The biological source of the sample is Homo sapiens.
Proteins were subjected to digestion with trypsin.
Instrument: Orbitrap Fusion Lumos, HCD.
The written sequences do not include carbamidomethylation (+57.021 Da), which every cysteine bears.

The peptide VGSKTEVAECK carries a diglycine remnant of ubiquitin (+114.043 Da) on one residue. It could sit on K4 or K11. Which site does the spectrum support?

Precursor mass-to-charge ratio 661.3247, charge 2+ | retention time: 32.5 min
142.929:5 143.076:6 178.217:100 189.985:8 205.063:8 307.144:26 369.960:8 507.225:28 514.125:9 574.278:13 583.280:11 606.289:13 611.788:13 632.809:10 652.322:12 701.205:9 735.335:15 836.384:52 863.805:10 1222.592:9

Checked against y2 at 307.144, y4 at 507.225 and y7 at 836.384: K4 fits, no fit for K11. The modification is located at K4, i.e. VGSK(gg)TEVAECK.

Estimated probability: 0.99
Annotation: 307.14 (y2); 507.23 (y4); 574.28 (y9-H2O++); 583.28 (y9++); 606.29 (y5); 611.79 (y10++); 652.32 (precursor-H2O++); 735.34 (y6); 836.38 (y7)